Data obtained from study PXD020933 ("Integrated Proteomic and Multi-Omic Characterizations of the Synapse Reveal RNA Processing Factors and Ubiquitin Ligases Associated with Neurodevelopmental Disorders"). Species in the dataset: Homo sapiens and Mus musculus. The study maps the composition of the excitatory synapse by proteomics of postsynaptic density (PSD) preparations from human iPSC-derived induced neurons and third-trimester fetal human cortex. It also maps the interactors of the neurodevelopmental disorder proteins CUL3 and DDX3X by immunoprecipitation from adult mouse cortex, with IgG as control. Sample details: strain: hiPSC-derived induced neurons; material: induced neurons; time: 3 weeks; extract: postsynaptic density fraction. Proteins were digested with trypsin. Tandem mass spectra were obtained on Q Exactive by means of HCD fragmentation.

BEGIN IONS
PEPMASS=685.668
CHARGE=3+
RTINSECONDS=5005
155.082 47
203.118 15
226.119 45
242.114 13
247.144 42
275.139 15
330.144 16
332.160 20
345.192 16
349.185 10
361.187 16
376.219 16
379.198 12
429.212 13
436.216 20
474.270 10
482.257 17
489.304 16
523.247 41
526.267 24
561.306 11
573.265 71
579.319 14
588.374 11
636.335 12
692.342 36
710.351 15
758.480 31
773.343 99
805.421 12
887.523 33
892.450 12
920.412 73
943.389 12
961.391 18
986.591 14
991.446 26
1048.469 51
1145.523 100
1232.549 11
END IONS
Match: (+26)-TFGPPPSLSPGAFSYSSSSR - fairly high
Explained intensity: 75% | Bonds covered: 14 of 19 | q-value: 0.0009 | Precursor neutral mass: 2053.982 Da | Residues whose order the peaks leave open: T1-F2, P6-S7, S14-Y15, S18-R20
Annotation:
m/z 1145.523: y11
m/z 773.343: y7
m/z 920.412: y8
m/z 573.265: y11++
m/z 1048.469: y10
m/z 155.082: internal-GP
m/z 226.119: internal-PGA
m/z 247.144: a2
m/z 523.247: y5
m/z 692.342: b7-H2O
m/z 991.446: y9
m/z 526.267: b5
m/z 436.216: y4
m/z 332.160: b3
m/z 275.139: b2
m/z 710.351: b7
m/z 242.114: internal-SPG
m/z 429.212: b4
m/z 805.421: b8-H2O
m/z 892.450: b9-H2O
m/z 379.198: internal-PPPS
m/z 1232.549: y12
m/z 349.185: y3